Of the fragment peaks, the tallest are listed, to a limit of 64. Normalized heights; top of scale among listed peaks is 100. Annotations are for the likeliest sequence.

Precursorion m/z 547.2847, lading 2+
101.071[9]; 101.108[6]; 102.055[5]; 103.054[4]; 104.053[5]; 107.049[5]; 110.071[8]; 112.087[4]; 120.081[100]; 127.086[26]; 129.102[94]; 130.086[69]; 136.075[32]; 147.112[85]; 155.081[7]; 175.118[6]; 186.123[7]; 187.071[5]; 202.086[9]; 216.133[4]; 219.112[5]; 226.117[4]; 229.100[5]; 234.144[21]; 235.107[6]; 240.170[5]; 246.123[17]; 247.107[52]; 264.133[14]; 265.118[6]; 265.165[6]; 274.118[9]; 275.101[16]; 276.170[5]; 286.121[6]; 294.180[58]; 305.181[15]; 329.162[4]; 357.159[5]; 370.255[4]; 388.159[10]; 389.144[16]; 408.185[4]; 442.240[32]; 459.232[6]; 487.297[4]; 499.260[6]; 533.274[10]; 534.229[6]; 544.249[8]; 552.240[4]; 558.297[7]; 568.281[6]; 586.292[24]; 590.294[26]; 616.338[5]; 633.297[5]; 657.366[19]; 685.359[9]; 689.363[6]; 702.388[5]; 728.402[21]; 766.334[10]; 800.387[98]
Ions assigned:
147.11,y(1)
294.18,y(2)
442.24,b(3)
499.26,b(4)
586.29,b(5)
685.36,b(6)
800.39,b(7)
129.10,y(1)-H2O
130.09,y(1)-NH3
276.17,y(2)-H2O
568.28,b(5)-H2O
558.30,a(5)
657.37,a(6)
101.11,immonium K
112.09,immonium R-NH3
120.08,immonium F
Best hit: [+57.0215]-RLDGSVDFK
Estimated probability: 0.60
Other candidates: RLD[+57.0215]GSVDFK 0.05; something else 0.35
Neutral mass: 1092.555 Da

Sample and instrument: The analysed material came from Rattus norvegicus. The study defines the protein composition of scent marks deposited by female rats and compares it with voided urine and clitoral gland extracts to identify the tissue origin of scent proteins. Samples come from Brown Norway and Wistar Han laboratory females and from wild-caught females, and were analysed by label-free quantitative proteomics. Conditions of this sample: method: nanoLC-MS/MS, data-dependent acquisition, label-free. The digesting enzyme was trypsin.